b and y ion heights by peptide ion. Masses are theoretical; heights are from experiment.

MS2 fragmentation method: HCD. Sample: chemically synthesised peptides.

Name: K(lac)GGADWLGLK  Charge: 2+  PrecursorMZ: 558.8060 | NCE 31
147.113=56 y1
258.145=16 b2
260.197=5 y2
317.218=100 y3
366.208=2 y6 2+
386.203=4 b4
430.237=3 y8 2+
430.302=39 y4
501.230=11 b5
616.382=60 y5
687.310=12 b6
800.394=5 b7
802.446=2 y7
857.415=4 b8
859.467=1 y8
916.489=2 y9

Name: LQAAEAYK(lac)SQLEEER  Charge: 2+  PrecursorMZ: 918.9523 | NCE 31
175.119=87 y1
242.150=97 b2
304.162=16 y2
313.187=61 b3
384.224=21 b4
433.204=13 y3
513.267=5 b5
562.247=23 y4
627.304=3 y9 2+
662.823=1 y10 2+
675.331=31 y5
803.389=42 y6
890.421=100 y7
947.483=6 b8
1090.537=55 y8
1162.574=3 b10
1253.601=38 y9
1324.638=60 y10
1453.681=39 y11
1524.718=23 y12
1595.755=54 y13

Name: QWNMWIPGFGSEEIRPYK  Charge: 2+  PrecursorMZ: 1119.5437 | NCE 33
147.113=7 y1
407.229=2 y3
676.414=7 y5
690.351=3 y12 2+
805.457=4 y6
934.499=5 y7
1055.514=2 y17 2+
1078.553=7 y9
1282.643=5 y11
1379.695=100 y12
1492.779=8 y13

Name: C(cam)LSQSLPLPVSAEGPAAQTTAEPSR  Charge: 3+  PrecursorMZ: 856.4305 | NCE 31
175.119=75 y1
274.122=18 b2
359.204=68 y3
361.154=10 b3
445.222=11 y8 2+
488.246=25 y4
489.213=2 b4
559.283=28 y5
576.245=1 b5
593.297=6 y12 2+
657.818=4 y13 2+
660.331=31 y6
689.329=21 b6
693.336=5 y14 2+
736.852=3 y15 2+
761.379=18 y7
786.381=20 b7
786.387=20 y16 2+
834.913=100 y17 2+
889.437=43 y8
891.455=2 y18 2+
899.466=36 b8
960.474=19 y9
1031.512=9 y10
1095.587=2 b10
1128.564=60 y11
1182.619=2 b11
1185.586=47 y12
1314.628=15 y13
1385.666=8 y14
1668.819=1 y17

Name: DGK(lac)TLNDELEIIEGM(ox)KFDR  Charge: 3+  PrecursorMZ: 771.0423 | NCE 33
173.056=10 b2
175.119=40 y1
373.172=100 b3
437.214=13 y3
474.219=17 b4
565.309=11 y4
627.313=8 y10 2+
683.855=15 y11 2+
769.366=33 y6
805.890=7 y13 2+
862.912=11 y14 2+
898.409=38 y7
919.454=11 y15 2+
969.977=14 y16 2+
1011.490=45 b17 2+
1011.493=45 y8
1124.577=25 y9
1253.620=32 y10

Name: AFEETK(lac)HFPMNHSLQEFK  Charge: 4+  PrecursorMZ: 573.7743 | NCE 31
147.113=94 y1
219.113=100 b2
294.181=92 y2
332.687=5 y5 2+
348.155=11 b3
387.185=8 b9 3+
423.224=6 y3
501.754=9 y8 2+
505.578=5 y12 3+
551.282=42 y4
567.274=17 y9 2+
572.284=15 y13 3+
578.246=1 b5
605.966=21 y14 3+
615.800=55 y10 2+
648.981=19 y15 3+
689.335=75 y11 2+
691.995=66 y16 3+
741.018=9 y17 3+
751.398=53 y6
757.864=18 y12 2+
771.346=1 b12 2+
857.922=16 y13 2+
908.446=13 y14 2+
972.967=6 y15 2+
1002.500=16 y8
1037.489=3 y16 2+
1062.489=1 b8
1073.489=2 b17 2+
1133.541=8 y9
1230.594=18 y10
1290.582=1 b10
1377.662=6 y11

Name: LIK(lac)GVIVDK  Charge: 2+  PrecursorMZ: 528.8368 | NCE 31
147.113=15 y1
227.175=26 b2
262.140=25 y2
287.184=1 y5 2+
292.194=1 b5 2+
361.208=19 y3
415.753=24 y7 2+
427.292=13 b3
472.295=24 y8 2+
474.292=13 y4
484.313=3 b4
573.361=9 y5
583.381=5 b5
630.382=63 y6
696.465=2 b6
830.498=100 y7
910.561=1 b8
943.582=11 y8

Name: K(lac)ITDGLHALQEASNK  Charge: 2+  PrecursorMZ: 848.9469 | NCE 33
147.113=100 y1
261.156=64 y2
314.207=69 b2
348.188=78 y3
415.255=42 b3
419.225=41 y4
419.227=41 b7 2+
587.304=60 b5
676.326=30 y6
700.388=38 b6
789.410=45 y7
837.446=34 b7
860.447=60 y8
997.506=31 y9
1167.612=38 y11
1282.639=25 y12

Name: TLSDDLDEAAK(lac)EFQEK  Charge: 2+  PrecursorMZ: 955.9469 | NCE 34
147.113=38 y1
215.139=91 b2
276.155=31 y2
302.171=25 b3
404.214=24 y3
532.225=33 b5
551.282=100 y4
680.325=80 y5
880.441=89 y6
951.478=88 y7
1022.515=69 y8
1151.558=62 y9
1266.585=95 y10
1379.669=28 y11
1494.696=19 y12
1696.755=44 y14

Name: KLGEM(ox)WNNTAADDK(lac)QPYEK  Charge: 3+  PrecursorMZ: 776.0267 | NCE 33
147.113=10 y1
242.186=4 b2
276.155=13 y2
299.208=1 b3
428.250=4 b4
432.727=1 y6 2+
438.208=1 b7 2+
439.219=8 y3
495.229=4 b8 2+
536.271=100 y4
545.753=10 b9 2+
575.286=7 b5
583.272=1 y9 2+
664.330=6 y5
674.304=1 b12 2+
761.365=6 b6
864.446=15 y6
875.408=10 b7
876.397=4 y14 2+
979.473=16 y7
989.451=11 b8
1090.484=5 b18 2+
1090.499=5 b9
1094.500=26 y8
1161.536=5 b10
1165.537=36 y9
1232.573=3 b11
1236.574=18 y10
1337.622=3 y11
1347.600=1 b12
1451.665=1 y12
1462.627=4 b13